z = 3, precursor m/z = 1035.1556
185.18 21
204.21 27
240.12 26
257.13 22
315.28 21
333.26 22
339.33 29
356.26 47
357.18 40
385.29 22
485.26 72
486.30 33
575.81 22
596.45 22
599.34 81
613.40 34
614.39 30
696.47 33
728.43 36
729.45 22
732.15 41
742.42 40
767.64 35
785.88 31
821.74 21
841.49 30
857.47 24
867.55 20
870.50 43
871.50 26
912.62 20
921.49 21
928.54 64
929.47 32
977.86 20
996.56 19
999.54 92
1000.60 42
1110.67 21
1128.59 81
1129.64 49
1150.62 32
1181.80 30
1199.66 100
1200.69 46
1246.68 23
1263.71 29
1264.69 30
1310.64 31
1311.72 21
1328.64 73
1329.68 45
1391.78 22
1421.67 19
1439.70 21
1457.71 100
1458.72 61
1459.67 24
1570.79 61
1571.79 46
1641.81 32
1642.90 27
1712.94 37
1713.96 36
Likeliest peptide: KQVEQEKC[Trioxidation]ELQAALEEAEASLEHEEGK
Chance of being right: 45%
Close rivals: KQVEQEKC[Trioxidation]EIQAALEEAEASLEHEEGK (prob. 45%)
I/L variants: identical fragment masses.
Peak annotations for the leading candidate: 204.21 (y2), 240.12 (b2-NH3), 257.13 (b2), 315.28 (y3-H2O), 333.26 (y3), 339.33 (b3-NH3), 356.26 (b3), 485.26 (b4), 575.81 (b9^2), 596.45 (b5-NH3), 599.34 (y5), 613.40 (b5), 696.47 (b11^2), 728.43 (y6), 732.15 (b12^2), 742.42 (b6), 767.64 (b13^2), 785.88 (y14^2), 821.74 (y15^2), 841.49 (y7), 870.50 (b7), 871.50 (b7 13C), 928.54 (y8), 929.47 (y8 13C), 977.86 (y18^2), 999.54 (y9), 1000.60 (y9 13C), 1110.67 (y10-H2O), 1128.59 (y10), 1129.64 (y10 13C), 1150.62 (b9), 1181.80 (y21^2), 1199.66 (y11), 1200.69 (y11 13C), 1263.71 (b10), 1328.64 (y12), 1329.68 (y12 13C), 1391.78 (b11), 1439.70 (y13-H2O), 1457.71 (y13), 1458.72 (y13 13C), 1570.79 (y14), 1571.79 (y14 13C), 1641.81 (y15), 1642.90 (y15 13C), 1712.94 (y16), 1713.96 (y16 13C)

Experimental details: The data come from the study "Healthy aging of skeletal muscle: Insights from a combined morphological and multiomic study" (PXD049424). The sample originates from Homo sapiens. Label-free proteomic profiling of healthy human skeletal muscle biopsies from two groups, to describe molecular differences in muscle under physiological conditions. The proteomes of the two groups were compared as part of a combined morphological, transcriptomic and proteomic study. The sample: material: skeletal muscle biopsy; clinical group: healthy (no neuromuscular disorder); extract: whole tissue protein lysate, tryptic digest. Proteins were digested with trypsin. Acquisition details: instrument Orbitrap Fusion Lumos, fragmentation HCD. Fragment masses are of low resolution, good to about 0.5 m/z.